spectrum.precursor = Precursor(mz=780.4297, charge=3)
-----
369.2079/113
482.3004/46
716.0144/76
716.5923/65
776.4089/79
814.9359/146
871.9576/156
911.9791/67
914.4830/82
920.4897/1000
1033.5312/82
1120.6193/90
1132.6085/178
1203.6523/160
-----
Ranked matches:
1) TVVSIPNGPSALAVKEAAW[+31.9898]GLAR (speculative, 35%)
2) other (fair, 65%)
Neutral mass: 2338.267 Da
Annotation: b4-H2O = 369.21, b5-H2O = 482.30, y7 = 776.41, y16++ = 814.94, y17++ = 871.96, y18-NH3++ = 911.98, y18++ = 920.49, y9 = 1033.53, y10 = 1132.61, y11 = 1203.65

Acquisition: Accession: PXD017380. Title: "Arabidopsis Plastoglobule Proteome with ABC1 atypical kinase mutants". The sample comes from Arabidopsis thaliana. Recorded for this sample: strain: Col-0; time: 2.5 weeks growth; medium: soil, 16 hour photoperiod. The enzyme used for digestion was trypsin. These spectra were measured on Q Exactive.